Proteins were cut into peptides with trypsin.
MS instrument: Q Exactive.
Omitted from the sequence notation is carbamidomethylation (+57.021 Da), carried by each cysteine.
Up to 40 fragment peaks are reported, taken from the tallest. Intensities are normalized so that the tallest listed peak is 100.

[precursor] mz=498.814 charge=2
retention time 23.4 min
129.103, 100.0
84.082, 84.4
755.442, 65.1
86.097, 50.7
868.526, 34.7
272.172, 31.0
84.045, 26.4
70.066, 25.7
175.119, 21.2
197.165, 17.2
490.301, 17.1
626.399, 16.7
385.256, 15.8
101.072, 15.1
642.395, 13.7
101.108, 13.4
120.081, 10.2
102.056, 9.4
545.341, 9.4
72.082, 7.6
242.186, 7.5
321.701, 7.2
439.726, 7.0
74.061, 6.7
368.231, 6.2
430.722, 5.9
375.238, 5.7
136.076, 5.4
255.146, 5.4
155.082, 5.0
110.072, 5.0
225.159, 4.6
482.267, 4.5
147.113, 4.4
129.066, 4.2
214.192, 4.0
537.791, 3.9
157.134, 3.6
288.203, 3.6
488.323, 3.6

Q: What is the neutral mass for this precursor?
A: Multiplying (m/z − 1.00728) by 2 gives a neutral mass of 995.613 Da.

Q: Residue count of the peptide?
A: Residues: 8.

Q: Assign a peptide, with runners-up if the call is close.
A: KIEQLPLR (prob. 99%)

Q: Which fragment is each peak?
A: 70.066 is P immonium, 84.045 is E-H2O immonium, 84.082 is K-NH3 immonium, 86.097 is L/I immonium, 101.072 is Q immonium, 101.108 is a1, 102.056 is E immonium, 175.119 is y1, 214.192 is a2, 225.159 is b2-NH3, 242.186 is b2, 288.203 is y2, 368.231 is y3-NH3, 385.256 is y3, 490.301 is prec-NH3²⁺, 626.399 is y5, 755.442 is y6, 868.526 is y7
Probable co-eluting peptide: KPNHTAQTITEQPGLLSR, charge 4, m/z 498.52; its peaks: 375.238 is y3, 488.323 is y4, 545.341 is y5, 642.395 is y6